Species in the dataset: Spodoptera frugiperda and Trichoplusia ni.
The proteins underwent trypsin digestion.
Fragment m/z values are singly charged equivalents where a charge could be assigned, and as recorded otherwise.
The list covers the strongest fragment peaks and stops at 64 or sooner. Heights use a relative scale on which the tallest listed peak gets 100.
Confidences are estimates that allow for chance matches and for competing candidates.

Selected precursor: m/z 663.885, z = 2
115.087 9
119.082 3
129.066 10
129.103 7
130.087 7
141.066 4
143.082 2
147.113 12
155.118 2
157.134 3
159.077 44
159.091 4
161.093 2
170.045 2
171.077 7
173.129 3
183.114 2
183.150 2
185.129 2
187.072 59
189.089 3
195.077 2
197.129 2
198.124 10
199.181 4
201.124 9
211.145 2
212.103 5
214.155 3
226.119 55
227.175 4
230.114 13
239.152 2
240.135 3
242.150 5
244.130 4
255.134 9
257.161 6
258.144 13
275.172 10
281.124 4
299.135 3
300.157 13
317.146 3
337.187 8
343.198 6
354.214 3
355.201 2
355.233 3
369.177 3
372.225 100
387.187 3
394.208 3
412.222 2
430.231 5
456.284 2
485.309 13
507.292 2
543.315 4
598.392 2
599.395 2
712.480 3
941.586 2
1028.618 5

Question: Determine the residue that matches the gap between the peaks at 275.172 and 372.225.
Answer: The match is proline (P): gap 97.053, residue mass 97.053.

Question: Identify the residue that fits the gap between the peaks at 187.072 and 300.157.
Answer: The spacing comes out at 113.085. That corresponds to leucine or isoleucine (L/I), residue mass 113.084.

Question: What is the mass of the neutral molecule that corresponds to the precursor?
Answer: 1325.755 Da [(m/z − 1.00728) × 2].

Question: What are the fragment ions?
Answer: y1-H2O = 129.10, y1-NH3 = 130.09, y1 = 147.11, internal AL-CO = 157.13, a2 = 159.08, internal ST-CO = 161.09, internal ST-H2O = 171.08, internal LS-CO = 173.13, internal LS-H2O = 183.11, internal IP-CO = 183.15, internal AL = 185.13, b2 = 187.07, internal ST = 189.09, internal PQ-CO = 198.12, internal II-CO = 199.18, internal LS = 201.12, internal IP = 211.15, internal TQ-H2O = 212.10, internal QI-CO = 214.16, internal PQ = 226.12, internal II = 227.18, internal TQ = 230.11, internal QI = 242.15, y2-H2O = 257.16, y2-NH3 = 258.14, y2 = 275.17, internal STQ-H2O = 299.14, b3 = 300.16, internal STQ = 317.15, internal TQI = 343.20, y3-H2O = 354.21, y3-NH3 = 355.20, internal QII = 355.23, b4-H2O = 369.18, y3 = 372.23, b4 = 387.19, internal LSTQ = 430.23, internal TQII = 456.28, y4 = 485.31, y5 = 598.39

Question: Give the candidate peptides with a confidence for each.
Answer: DALSTQIIIPQK [0.99]

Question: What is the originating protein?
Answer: Rab GDP dissociation inhibitor (LOC118263272, A0A2H1WXM1, Spodoptera frugiperda), residues 313 to 324; the same sequence is also encoded elsewhere (other genes: 1).

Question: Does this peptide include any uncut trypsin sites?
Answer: The peptide contains none.